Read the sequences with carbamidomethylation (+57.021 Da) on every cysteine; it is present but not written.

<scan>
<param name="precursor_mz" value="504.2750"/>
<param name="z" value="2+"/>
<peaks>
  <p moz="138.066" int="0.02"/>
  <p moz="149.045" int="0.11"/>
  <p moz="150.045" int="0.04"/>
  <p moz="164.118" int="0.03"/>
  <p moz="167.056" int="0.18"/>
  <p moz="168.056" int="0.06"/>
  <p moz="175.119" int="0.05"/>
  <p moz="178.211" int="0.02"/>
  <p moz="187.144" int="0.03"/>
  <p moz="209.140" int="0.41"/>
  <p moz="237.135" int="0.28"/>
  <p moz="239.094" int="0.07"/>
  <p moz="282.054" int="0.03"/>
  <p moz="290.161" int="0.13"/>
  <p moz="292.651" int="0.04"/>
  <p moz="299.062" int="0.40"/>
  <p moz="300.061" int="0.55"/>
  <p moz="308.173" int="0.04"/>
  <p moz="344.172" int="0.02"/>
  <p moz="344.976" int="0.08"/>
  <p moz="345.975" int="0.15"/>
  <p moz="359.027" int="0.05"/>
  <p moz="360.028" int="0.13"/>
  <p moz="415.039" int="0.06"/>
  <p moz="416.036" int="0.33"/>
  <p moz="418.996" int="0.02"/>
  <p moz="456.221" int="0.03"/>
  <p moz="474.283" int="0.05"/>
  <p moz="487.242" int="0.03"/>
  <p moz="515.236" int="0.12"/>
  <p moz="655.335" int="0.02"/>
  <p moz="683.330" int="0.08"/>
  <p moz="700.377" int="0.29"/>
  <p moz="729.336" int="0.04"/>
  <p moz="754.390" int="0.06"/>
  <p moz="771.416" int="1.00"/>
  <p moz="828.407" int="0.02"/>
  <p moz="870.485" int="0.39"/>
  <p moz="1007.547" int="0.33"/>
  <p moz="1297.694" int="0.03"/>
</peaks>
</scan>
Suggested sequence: HVAPELWR
Match probability: 0.99
Could also be: n/a
PTMs: none | Elemental formula: C47H70N14O11 | Monoisotopic mass: 1006.5348 Da | Cleavages seen: 5 of 7 | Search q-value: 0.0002 | Neutral mass: 1006.535 Da | Residues the ladder does not order: P4-E5, L6-W7
Ion assignments: 771.42 is y6, 209.14 is a2, 870.49 is y7, 1007.55 is prec, 700.38 is y5, 237.14 is b2, 290.16 is b3-H2O, 754.39 is y6-NH3, 474.28 is y3, 175.12 is y1, 308.17 is b3, 344.17 is y2-NH3

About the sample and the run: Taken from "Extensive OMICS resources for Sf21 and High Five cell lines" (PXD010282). Species listed for the study: Spodoptera frugiperda and Trichoplusia ni. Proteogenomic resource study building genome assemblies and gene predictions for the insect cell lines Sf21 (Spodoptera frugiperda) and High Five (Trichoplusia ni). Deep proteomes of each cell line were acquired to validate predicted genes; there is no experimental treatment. Conditions of this sample: strain: High Five; material: cells; extract: tryptic peptides, high pH reversed-phase prefractionated; method: MaxQuant Andromeda peak list, HCD FTMS. Digestion protease: trypsin. Fragment peaks have been charge-reduced to 1+ wherever their charge could be determined.